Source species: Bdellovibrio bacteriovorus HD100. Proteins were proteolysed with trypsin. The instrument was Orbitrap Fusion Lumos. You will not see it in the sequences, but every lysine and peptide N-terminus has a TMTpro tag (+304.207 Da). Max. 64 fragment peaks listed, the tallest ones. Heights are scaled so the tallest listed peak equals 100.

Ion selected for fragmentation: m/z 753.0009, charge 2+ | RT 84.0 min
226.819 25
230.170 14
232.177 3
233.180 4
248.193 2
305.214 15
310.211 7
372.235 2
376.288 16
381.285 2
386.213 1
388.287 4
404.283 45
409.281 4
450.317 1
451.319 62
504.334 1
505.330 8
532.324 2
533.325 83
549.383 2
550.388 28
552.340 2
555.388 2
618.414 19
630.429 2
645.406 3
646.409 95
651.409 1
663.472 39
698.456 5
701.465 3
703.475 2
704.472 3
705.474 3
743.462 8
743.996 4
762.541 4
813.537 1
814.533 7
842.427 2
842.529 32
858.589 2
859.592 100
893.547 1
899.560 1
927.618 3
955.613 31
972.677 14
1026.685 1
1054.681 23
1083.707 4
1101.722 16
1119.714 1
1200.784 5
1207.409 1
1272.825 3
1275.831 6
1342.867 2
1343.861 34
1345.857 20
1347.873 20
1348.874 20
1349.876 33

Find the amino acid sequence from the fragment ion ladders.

The neutral mass is 1503.987 Da for the 2+ precursor at m/z 753.0009.

y series from the C-terminal end, starting value H2O + H+ (19.018):
y1 451.319: +432.301 = K(+304.21)
y2 550.388: +99.069 = V
y3 663.472: +113.084 = L/I
y4 762.541: +99.069 = V
y5 859.592: +97.051 = P
y6 972.677: +113.085 = L/I
y7 1101.722: +129.045 = E
Subtract the last y ion from the whole peptide (MH+): 403.27 = V with the terminal +304.21

Here is the b series, read from the N-terminus and starting from a proton (1.007):
b1 404.283: +403.276 = V with the terminal +304.21
b2 533.325: +129.042 = E
b3 646.409: +113.084 = L/I
b4 743.462: +97.053 = P
b5 842.529: +99.067 = V
b6 955.613: +113.084 = L/I
b7 1054.681: +99.068 = V
Subtract the last b ion from the whole peptide (MH+, less water): 432.30 = K(+304.21)

The assignment is VELPVLVK, and calculation gives its mass as 1503.989 Da. The mass differences alone cannot distinguish L from I.

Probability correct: 99%
Fragment assignments:
y(1): 451.319
y(2): 550.388
y(3): 663.472
y(4): 762.541
y(5): 859.592
y(6): 972.677
y(7): 1101.722
b(1): 404.283
b(2): 533.325
b(3): 646.409
b(4): 743.462
b(5): 842.529
b(6): 955.613
b(7): 1054.681
y(7)-18: 1083.707
a(1): 376.288
a(2): 505.330
a(3): 618.414
a(5): 814.533
a(6): 927.618
a(7): 1026.685
p-18(2+): 743.996
int LPV: 310.211
int PVLV: 409.281
whole tag: 305.214